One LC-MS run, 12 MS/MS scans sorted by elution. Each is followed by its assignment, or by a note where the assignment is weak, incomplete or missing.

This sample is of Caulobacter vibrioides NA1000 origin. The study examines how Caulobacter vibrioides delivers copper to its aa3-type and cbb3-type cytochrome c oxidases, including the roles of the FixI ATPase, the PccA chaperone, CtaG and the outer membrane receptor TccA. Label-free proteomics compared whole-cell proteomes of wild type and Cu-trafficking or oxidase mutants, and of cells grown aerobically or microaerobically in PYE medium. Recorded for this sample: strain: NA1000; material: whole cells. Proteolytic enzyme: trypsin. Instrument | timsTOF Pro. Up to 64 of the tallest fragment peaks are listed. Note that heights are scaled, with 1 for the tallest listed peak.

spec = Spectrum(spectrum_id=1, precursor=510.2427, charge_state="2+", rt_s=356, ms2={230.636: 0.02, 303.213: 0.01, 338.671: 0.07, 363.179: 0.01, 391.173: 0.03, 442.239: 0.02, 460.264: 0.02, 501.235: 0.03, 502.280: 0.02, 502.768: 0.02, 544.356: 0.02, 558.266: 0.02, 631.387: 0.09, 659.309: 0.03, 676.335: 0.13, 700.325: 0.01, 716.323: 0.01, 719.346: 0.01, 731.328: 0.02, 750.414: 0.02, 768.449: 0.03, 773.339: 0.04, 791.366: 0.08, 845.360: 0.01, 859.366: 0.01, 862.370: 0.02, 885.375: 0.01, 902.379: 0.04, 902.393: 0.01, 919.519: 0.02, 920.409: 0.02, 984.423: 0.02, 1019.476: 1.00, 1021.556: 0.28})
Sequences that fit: {"VEDTDRER": "99%"}
Protein match: Glutamate--tRNA ligase (gltX, Q9A721)
Annotation:
338.671  y5²⁺
460.264  y3
501.235  precursor-H2O²⁺
558.266  y4-NH3
659.309  y5-NH3
676.335  y5
716.323  b6
791.366  y6
845.360  b7
902.393  y7-H2O
920.409  y7
1019.476  precursor

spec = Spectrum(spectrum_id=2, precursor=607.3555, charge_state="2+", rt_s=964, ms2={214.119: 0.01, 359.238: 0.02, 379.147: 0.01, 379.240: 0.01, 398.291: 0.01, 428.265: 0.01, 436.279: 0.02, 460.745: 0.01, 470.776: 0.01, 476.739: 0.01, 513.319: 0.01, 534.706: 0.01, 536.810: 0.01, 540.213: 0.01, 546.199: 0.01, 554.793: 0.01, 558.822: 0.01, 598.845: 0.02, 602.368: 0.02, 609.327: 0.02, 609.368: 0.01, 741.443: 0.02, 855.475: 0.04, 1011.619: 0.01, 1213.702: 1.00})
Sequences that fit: {"VNEIRKDIAR": "90%"}
Protein match: Large ribosomal subunit protein uL29 (rpmC, B8H4E2)
Annotation:
214.119  b2
359.238  y3
436.279  y7²⁺
598.845  precursor-NH3²⁺
602.368  y5
741.443  y6-NH3
855.475  b7
1213.702  precursor

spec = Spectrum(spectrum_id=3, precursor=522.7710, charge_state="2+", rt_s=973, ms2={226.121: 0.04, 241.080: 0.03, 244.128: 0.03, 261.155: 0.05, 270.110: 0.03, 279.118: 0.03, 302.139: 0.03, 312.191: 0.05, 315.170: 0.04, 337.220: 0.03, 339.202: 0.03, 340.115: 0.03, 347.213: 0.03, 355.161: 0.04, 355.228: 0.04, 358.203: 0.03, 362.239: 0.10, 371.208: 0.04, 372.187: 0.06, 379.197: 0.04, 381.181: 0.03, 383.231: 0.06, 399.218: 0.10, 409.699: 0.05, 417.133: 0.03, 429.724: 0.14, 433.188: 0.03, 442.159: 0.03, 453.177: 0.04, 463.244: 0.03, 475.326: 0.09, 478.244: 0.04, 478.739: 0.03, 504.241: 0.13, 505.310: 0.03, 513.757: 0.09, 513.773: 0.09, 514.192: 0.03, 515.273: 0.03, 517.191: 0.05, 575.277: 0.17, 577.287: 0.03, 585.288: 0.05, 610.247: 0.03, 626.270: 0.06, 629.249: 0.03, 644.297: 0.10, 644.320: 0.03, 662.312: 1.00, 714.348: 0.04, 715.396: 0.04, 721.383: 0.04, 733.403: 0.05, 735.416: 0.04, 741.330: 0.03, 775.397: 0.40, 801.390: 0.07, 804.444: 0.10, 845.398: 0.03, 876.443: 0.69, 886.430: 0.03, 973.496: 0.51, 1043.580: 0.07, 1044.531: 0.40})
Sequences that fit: {"APTISADQNK": "99%"}
Protein match: Uncharacterized protein (CCNA_02030, A0A0H3C9N2)
Annotation:
244.128  y2-NH3
261.155  y2
312.191  int(PTI)
372.187  y3-NH3
379.197  y7-H2O²⁺
383.231  b4
429.724  y8-H2O²⁺
478.244  y9-H2O²⁺
478.739  y9-NH3²⁺
504.241  y4
575.277  y5
585.288  int(PTISAD)
644.297  y6-H2O
662.312  y6
775.397  y7
876.443  y8
973.496  y9
1044.531  precursor

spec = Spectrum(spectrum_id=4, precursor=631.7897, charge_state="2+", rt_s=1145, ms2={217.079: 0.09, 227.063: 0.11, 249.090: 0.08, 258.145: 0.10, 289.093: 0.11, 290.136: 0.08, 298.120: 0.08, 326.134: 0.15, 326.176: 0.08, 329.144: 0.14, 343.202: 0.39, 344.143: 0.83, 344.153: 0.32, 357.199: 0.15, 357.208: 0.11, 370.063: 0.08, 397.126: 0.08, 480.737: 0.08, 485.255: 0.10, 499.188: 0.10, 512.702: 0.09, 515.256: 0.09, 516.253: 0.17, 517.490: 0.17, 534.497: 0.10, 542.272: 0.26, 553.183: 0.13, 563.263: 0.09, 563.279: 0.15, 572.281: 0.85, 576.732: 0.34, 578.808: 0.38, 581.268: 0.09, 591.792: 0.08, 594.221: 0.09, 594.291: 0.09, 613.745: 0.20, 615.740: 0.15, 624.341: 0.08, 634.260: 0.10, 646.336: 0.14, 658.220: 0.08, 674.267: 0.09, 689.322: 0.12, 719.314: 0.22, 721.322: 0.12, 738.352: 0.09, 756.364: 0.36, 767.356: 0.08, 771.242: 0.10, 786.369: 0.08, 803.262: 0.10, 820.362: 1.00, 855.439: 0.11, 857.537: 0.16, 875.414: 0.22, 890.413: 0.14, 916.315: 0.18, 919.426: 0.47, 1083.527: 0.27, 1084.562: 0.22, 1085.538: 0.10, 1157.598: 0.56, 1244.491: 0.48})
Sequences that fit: {"EDVVTM(ox)GGDPAR": "90%"}
Protein match: Aspartyl/glutamyl-tRNA(Asn/Gln) amidotransferase subunit C (gatC, B8GZJ6)
Annotation:
217.079  a2
227.063  b2-H2O
326.134  b3-H2O
344.143  b3
515.256  y5
572.281  y6
719.314  y7
756.364  y8-CH4SO
820.362  y8
919.426  y9

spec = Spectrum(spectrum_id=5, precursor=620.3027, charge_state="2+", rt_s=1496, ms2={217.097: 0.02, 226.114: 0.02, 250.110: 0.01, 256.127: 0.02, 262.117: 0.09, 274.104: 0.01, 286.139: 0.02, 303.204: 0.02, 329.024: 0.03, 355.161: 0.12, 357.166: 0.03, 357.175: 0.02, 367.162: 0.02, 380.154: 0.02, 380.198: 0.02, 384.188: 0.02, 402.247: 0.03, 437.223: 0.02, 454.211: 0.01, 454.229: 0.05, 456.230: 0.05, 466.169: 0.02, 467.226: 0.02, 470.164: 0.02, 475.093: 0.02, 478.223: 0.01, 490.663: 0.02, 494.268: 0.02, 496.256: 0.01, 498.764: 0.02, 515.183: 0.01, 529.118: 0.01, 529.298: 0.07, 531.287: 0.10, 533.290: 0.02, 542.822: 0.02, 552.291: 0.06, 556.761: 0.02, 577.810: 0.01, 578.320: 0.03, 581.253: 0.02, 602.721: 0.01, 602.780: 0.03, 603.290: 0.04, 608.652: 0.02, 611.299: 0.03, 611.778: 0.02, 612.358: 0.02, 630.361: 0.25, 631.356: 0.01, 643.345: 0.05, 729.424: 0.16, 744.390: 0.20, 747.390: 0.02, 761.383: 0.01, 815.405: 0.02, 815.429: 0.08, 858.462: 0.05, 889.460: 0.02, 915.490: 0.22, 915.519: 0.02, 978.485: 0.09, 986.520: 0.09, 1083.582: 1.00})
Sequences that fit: {"FNYATNPEGVK": "99%"}
Protein match: Family 67 glycosyl hydrolase protein (CCNA_00578, A0A0H3C783)
Annotation:
262.117  b2
303.204  y3
529.298  y5
611.299  precursor-H2O²⁺
643.345  y6
744.390  y7
815.429  y8
978.485  y9

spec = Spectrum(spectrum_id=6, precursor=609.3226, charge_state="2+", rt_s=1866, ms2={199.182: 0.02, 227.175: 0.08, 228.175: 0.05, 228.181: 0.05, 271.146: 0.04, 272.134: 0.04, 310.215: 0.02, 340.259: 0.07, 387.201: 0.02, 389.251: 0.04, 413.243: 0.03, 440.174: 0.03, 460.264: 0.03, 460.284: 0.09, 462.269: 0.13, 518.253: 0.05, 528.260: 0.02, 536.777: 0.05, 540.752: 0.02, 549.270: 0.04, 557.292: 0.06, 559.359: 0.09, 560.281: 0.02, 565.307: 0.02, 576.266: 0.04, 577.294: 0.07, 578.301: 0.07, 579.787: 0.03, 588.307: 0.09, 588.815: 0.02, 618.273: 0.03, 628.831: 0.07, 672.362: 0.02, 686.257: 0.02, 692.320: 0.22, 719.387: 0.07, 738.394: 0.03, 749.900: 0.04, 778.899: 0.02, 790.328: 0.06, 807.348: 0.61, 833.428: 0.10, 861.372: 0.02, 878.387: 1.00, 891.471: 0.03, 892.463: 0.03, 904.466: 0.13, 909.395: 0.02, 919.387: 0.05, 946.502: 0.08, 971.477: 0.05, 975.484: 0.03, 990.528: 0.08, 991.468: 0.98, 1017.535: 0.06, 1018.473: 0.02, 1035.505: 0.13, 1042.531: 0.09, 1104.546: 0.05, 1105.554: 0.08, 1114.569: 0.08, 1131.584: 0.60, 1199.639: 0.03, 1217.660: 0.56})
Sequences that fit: {"ILIADDDSSIR": "99%"}
Protein match: DNA-binding transcriptional regulator NtrC (ntrC, A0A0H3C8A1)
Annotation:
199.182  a2
227.175  b2
340.259  b3
462.269  y4
577.294  y5
692.320  y6
790.328  y7-NH3
807.348  y7
878.387  y8
991.468  y9
1104.546  y10
Likely co-fragmented peptide: ALMANC(cam)VAITR/2 at m/z 610.32, with y3 389.251, y5 559.359, y6 719.387, y7 833.428, y8 904.466, y9 1035.505

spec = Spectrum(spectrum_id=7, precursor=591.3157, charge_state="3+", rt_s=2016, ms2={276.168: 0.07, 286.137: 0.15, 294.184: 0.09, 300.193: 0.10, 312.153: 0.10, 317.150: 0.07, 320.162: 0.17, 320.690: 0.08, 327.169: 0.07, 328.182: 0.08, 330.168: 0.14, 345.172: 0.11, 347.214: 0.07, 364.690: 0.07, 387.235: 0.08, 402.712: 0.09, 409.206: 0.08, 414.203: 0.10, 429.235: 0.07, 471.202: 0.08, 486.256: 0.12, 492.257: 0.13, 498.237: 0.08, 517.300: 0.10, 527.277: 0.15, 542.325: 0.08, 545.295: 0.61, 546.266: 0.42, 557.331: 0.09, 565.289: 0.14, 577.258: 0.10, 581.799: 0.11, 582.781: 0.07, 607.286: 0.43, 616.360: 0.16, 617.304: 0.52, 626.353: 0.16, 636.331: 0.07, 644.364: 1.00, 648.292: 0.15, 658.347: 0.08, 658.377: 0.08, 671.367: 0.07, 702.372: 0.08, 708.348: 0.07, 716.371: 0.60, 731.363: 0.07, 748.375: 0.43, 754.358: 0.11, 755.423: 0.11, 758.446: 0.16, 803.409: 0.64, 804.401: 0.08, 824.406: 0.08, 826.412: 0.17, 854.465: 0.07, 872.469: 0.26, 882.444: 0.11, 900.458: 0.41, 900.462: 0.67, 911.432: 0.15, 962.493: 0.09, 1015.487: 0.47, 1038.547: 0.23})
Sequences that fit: {"SKESLVLDPSVAHDFK": "99%"}
Protein match: Ribonuclease R (rnr, A0A0H3CAS2)
Annotation:
276.168  y2-H2O
294.184  y2
300.193  int(SLV)
312.153  int(ESL-H2O)
327.169  b3-H2O
330.168  int(ESL)
345.172  b3
409.206  y3
414.203  b4-H2O
429.235  int(ESLV)
471.202  int(AHDF)
492.257  int(PSVAH)
517.300  a5
527.277  b5-H2O
545.295  b5
546.266  y4
607.286  int(PSVAHD)
617.304  y5
626.353  b6-H2O
644.364  b6
716.371  y6
731.363  b14-NH3²⁺
803.409  y7
804.401  b15-H2O²⁺
854.465  b8-H2O
872.469  b8
882.444  y8-H2O
900.458  y8
1015.487  y9
1038.547  b10-H2O

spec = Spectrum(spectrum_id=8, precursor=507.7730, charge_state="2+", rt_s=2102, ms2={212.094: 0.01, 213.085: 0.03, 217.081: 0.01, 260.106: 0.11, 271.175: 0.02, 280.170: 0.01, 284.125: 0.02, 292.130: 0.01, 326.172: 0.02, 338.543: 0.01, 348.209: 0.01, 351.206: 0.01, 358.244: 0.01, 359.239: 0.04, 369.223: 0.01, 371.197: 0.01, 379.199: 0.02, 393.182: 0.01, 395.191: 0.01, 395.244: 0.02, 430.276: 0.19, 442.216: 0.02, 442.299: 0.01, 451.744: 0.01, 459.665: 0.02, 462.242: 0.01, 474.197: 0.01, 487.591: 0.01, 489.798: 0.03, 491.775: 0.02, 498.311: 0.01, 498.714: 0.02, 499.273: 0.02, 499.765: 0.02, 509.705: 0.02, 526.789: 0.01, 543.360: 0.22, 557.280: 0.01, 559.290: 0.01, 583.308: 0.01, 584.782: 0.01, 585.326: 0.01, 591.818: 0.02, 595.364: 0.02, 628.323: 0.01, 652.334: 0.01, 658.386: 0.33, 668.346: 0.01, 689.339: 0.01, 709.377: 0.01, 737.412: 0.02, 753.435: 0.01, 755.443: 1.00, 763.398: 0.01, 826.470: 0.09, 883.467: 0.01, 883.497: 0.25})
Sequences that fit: {"MGAPDLAALR": "99%"}
Protein match: FtsZ-localized protein A (fzlA, A0A0H3CDY2)
Annotation:
213.085  int(PD)
260.106  b3
271.175  y2-NH3
284.125  int(APD)
326.172  int(PDL)
359.239  y3
430.276  y4
543.360  y5
658.386  y6
755.443  y7
826.470  y8
883.497  y9

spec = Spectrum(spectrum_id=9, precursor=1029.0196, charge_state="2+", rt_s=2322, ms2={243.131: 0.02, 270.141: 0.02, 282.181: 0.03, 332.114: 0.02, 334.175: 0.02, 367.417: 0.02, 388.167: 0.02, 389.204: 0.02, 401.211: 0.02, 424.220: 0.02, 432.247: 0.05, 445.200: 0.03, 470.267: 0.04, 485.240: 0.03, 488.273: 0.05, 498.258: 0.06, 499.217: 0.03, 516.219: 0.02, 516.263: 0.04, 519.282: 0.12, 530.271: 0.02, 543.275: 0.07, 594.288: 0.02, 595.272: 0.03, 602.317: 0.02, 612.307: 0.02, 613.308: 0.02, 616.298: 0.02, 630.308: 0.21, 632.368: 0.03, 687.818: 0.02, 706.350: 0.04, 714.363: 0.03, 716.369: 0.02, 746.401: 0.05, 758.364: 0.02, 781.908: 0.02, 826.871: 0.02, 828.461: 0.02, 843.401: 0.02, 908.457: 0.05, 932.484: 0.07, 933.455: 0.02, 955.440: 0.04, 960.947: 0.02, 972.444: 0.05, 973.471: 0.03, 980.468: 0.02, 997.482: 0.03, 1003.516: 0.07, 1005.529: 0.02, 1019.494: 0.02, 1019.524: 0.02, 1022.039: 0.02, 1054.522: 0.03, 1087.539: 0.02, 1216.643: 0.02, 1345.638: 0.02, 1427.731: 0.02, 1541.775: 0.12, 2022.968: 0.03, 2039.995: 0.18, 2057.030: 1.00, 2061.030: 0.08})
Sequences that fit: {"LESSVNPNNVAWNISGDIK": "99%"}
Protein match: Carboxypeptidase Q (CCNA_02627, A0A0H3CB13)
Annotation:
243.131  b2
432.247  y4
488.273  a5
498.258  b5-H2O
516.263  b5
519.282  y5
543.275  y10-NH3²⁺
602.317  a6
612.307  b6-H2O
630.308  b6
632.368  y6
714.363  y13²⁺
746.401  y7
932.484  y8
955.440  b9
1003.516  y9
1054.522  b10
1216.643  y11
1427.731  y13
1541.775  y14
2057.030  precursor

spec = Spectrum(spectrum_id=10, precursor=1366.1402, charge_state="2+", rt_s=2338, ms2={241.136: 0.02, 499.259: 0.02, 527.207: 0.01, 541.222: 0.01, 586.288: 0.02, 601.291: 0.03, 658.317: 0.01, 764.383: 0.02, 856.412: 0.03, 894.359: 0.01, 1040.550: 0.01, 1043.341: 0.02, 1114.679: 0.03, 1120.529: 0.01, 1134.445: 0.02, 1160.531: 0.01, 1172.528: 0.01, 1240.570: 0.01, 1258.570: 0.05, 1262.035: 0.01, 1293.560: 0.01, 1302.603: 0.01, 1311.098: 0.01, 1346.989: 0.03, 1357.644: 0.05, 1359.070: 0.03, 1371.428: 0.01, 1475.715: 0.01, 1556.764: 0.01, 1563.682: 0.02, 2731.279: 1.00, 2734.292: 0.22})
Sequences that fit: {"AGLEGAEVEDVVLGC(cam)GGPEGATGM(ox)NVAR": "60%", "another sequence or form": "40%"}
Annotation:
499.259  b6
764.383  y7
856.412  b9
1172.528  y24-NH3²⁺
1357.644  precursor-NH3²⁺
2731.279  precursor

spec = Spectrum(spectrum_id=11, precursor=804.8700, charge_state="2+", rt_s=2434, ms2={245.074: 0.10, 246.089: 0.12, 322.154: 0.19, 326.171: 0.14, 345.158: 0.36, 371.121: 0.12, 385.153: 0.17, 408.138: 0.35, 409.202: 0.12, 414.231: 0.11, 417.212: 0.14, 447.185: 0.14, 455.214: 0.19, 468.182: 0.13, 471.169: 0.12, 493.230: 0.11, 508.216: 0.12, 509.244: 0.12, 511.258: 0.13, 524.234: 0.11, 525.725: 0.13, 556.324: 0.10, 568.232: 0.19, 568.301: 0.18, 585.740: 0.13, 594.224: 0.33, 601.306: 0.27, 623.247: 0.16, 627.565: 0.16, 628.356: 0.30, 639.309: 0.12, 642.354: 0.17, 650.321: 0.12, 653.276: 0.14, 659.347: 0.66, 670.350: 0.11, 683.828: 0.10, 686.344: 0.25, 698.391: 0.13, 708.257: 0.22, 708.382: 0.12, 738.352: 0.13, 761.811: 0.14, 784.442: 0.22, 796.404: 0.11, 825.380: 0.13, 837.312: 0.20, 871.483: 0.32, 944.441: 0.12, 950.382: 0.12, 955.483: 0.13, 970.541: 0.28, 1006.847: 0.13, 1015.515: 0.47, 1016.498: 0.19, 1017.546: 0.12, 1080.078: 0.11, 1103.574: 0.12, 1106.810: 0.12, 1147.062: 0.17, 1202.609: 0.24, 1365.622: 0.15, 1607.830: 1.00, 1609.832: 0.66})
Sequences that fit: {"EDYWGGEIPWASAK": "90%"}
Protein match: Type I restriction-modification system specificity subunit (CCNA_00657, A0A0H3C7H7)
Annotation:
245.074  b2
408.138  b3
594.224  b4
601.306  y11²⁺
659.347  y6
708.257  b6
837.312  b7
950.382  b8
1015.515  y10

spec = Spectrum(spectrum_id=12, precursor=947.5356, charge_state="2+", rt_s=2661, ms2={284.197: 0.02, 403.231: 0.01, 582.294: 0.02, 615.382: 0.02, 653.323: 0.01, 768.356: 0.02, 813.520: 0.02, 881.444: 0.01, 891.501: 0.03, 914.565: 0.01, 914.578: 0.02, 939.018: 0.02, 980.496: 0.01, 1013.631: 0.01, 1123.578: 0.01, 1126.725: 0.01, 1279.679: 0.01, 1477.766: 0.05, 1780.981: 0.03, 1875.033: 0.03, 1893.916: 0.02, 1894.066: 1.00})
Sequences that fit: {"LPAANDADLVTVVLVQGAK": "99%"}
Protein match: Conserved hypothetical secreted protein (CCNA_03780, A0A0H3CD68)
Annotation:
403.231  y4
582.294  b6
615.382  y6
653.323  b7
768.356  b8
813.520  y8
881.444  b9
914.565  y9
939.018  precursor-NH3²⁺
980.496  b10
1013.631  y10
1126.725  y11
1279.679  b13
1780.981  y18
1894.066  precursor